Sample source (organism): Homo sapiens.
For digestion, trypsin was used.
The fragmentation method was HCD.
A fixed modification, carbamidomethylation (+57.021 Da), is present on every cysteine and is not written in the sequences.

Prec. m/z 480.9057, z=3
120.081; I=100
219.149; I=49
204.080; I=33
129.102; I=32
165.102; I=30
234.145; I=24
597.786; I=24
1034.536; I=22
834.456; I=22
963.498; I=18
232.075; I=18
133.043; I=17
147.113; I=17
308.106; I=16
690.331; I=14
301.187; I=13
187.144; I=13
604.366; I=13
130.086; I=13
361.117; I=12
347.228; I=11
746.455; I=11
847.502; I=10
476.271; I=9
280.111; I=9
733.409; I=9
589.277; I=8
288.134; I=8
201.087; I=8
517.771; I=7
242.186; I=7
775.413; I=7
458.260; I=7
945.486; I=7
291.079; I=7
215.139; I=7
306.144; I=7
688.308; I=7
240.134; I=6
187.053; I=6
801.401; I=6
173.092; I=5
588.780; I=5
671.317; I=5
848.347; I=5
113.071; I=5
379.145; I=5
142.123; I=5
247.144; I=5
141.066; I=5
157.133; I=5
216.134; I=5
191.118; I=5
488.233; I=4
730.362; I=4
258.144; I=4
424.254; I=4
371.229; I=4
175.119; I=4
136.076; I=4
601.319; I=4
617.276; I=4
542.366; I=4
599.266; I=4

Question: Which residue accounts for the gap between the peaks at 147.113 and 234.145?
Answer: A difference of 87.032 is observed; it matches serine (S), residue mass 87.032.

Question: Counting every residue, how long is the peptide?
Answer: Residues: 12.

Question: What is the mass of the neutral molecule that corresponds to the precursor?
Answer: (m/z − 1.00728) × 3 = 1439.695 Da.

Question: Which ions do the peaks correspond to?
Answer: 120.081 Imm-F; 129.102 y1-H2O; 130.086 y1-NH3; 133.043 Imm-C(cam); 147.113 y1; 173.092 int. AE-CO; 201.087 int. AE; 204.080 int. CA-CO; 216.134 y2-H2O; 219.149 a2; 232.075 int. CA; 234.145 y2; 240.134 int. EK-H2O; 247.144 b2; 258.144 int. EK; 280.111 int. FC-CO; 308.106 int. FC; 347.228 y3; 361.117 int. CAE; 371.229 int. KEL; 379.145 int. FCA; 458.260 y4-H2O; 476.271 y4; 488.233 int. ETEK; 517.771 y9++; 588.780 y10-H2O++; 589.277 y10-NH3++; 597.786 y10++; 604.366 y5; 671.317 y11++; 733.409 y6; 834.456 y7; 945.486 y8-H2O; 963.498 y8; 1034.536 y9

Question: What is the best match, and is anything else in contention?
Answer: VFCAETEKELSK
Reliability: very high